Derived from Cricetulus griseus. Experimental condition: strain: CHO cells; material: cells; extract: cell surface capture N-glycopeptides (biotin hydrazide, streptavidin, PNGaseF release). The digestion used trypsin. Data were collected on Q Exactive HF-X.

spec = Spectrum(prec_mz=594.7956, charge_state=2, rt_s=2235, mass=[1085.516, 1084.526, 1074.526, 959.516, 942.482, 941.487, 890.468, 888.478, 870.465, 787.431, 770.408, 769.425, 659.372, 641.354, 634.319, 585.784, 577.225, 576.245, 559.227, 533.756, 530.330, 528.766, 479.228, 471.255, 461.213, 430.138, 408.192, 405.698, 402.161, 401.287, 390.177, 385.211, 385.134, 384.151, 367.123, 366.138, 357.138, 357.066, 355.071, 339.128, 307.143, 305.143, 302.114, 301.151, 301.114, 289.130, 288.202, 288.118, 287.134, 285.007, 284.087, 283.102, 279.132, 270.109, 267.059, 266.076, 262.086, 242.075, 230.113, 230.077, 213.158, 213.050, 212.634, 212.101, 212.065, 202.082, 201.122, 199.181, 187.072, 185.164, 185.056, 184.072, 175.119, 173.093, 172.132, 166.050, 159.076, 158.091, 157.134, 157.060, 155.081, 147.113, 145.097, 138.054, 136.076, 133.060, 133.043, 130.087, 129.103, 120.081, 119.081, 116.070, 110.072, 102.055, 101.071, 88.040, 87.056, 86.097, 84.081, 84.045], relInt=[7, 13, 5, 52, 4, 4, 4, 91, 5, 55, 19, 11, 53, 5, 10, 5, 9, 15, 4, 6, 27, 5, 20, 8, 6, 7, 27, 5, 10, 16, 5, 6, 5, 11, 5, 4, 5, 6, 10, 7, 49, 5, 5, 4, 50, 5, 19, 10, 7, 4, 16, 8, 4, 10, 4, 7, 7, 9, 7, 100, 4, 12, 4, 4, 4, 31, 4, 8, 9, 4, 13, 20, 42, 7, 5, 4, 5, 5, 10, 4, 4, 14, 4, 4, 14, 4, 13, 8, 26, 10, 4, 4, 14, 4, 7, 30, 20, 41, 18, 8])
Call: NN[+0.9840]ATQEEILR [0.50]; else N[+0.9840]NATQEEILR [0.45]
These differ only in where the modification sits.
Neutral mass: 1187.577 Da
Identified fragments (best match): immonium E-H2O (84.045), immonium L/I (86.097), a1+ (87.056), immonium Q (101.071), immonium E (102.055), int(AT-CO) (145.097), int(AT-H2O) (155.081), y1-NH3+ (158.091), int(N[+0.9840]A-CO) (159.076), int(AT) (173.093), y1+ (175.119), int(N[+0.9840]A) (187.072), a2+ (202.082), b2-H2O+ (212.065), int(TQ-H2O) (212.101), b2-NH3+ (213.050), b2+ (230.077), int(TQ) (230.113), int(N[+0.9840]AT-H2O) (270.109), b3-H2O+ (283.102), b3-NH3+ (284.087), int(N[+0.9840]AT) (288.118), y2+ (288.202), b3+ (301.114), int(ATQ) (301.151), b4-H2O+ (384.151), b4-NH3+ (385.134), y6-H2O++ (385.211), y3+ (401.287), b4+ (402.161), y8-H2O++ (471.255), y9-H2O++ (528.766), y4+ (530.330), y5+ (659.372), y6-H2O+ (769.425), y6-NH3+ (770.408), y6+ (787.431), y7-H2O+ (870.465), y7+ (888.478), y8-NH3+ (942.482), y8+ (959.516)